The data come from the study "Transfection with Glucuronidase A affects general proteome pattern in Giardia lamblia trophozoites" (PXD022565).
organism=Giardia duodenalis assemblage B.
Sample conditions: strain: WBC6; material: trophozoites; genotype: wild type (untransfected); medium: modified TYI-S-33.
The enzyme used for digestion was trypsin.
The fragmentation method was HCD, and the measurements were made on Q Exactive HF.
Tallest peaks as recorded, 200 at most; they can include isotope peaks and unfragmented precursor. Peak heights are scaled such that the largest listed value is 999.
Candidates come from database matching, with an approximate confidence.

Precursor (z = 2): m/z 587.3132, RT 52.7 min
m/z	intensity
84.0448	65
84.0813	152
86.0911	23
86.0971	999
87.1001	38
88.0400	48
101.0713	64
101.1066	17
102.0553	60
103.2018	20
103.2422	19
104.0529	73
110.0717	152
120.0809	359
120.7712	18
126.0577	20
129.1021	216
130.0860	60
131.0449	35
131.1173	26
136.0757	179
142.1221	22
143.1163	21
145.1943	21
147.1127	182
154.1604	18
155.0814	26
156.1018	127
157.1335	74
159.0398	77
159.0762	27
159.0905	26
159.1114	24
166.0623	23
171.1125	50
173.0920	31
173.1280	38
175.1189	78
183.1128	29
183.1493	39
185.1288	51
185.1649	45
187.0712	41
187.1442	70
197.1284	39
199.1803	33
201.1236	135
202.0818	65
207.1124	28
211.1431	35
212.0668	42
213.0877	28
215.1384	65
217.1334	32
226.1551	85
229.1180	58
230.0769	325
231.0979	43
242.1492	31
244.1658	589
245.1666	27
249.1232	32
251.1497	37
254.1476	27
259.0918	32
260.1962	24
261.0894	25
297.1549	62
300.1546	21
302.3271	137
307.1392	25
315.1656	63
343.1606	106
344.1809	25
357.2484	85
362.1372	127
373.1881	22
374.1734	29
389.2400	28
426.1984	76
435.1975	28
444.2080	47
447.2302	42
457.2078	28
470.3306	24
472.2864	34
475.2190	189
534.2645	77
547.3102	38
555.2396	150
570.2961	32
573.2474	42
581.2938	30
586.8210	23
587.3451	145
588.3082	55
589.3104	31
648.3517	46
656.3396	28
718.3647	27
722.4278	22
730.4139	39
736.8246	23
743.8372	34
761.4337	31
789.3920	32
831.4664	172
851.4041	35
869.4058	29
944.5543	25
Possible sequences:
1) [Carbamyl]-DAITEMLIPK [90%]
Mods: carbamylation on the N-terminus
Molecular formula: C51H88N12O17S
Calculated monoisotopic mass: 1172.6111 Da
Explained intensity: 60%
Bond coverage: 9 of 9
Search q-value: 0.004
Protein's organism: Giardia duodenalis
Precursor neutral mass: 1172.612 Da
Order not shown by the fragments: none
Ions assigned:
ion	m/z
imm(L/I)	86.0971
y2	244.1658
b2	230.0769
y1-H2O	129.1021
internal-ITEM	475.2190
y1	147.1127
y7	831.4664
imm(K-NH3)	84.0813
b5-H2O	555.2396
internal-TEM	362.1372
b3	343.1606
y2-H2O	226.1551
y3	357.2484
b1	159.0398
b4-H2O	426.1984
internal-AI-CO	157.1335
imm(M)	104.0529
internal-IT-CO	187.1442
internal-IT	215.1384
a2	202.0818
imm(E-H2O)	84.0448
a3	315.1656
imm(E)	102.0553
y1-NH3	130.0860
internal-AI	185.1288
imm(D)	88.0400
b4	444.2080
internal-TE	231.0979
b2-H2O	212.0668
b5	573.2474
y6	730.4139
internal-IT-H2O	197.1284
internal-IP-CO	183.1493
imm(L/I) isotope	87.1001
internal-IP	211.1431
a1	131.0449
internal-EML	374.1734
internal-TE-H2O	213.0877
y2 isotope	245.1666
y8	944.5543
internal-ITE	344.1809
internal-EM	261.0894
y4	470.3306
imm(K)	101.1066